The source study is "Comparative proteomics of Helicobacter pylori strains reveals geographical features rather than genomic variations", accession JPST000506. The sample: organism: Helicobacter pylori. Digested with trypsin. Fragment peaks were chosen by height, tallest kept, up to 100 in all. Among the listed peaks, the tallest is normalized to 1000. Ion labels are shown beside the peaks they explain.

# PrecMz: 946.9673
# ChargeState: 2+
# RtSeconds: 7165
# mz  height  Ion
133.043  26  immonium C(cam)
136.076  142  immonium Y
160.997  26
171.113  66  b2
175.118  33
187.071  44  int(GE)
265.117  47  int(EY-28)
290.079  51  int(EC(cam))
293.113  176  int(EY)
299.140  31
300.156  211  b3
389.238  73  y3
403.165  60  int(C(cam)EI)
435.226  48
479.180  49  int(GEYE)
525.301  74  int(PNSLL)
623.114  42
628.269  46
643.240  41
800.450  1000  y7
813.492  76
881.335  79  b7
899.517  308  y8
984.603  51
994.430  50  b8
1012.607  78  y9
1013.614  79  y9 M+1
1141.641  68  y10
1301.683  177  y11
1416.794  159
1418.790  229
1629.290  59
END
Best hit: LGEYEC(cam)EIVPNSLLEK (99%)
Chemical formula: C83H133N19O29S
Mass error: -1.9 ppm
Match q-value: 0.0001
Protein: CTP synthase (pyrG, A0ABD7CBZ8)
Protein positions: 440-455
Species: Helicobacter pylori
Residues the ladder does not order: L1-G2, Y4-E5, P10-L13, L14-K16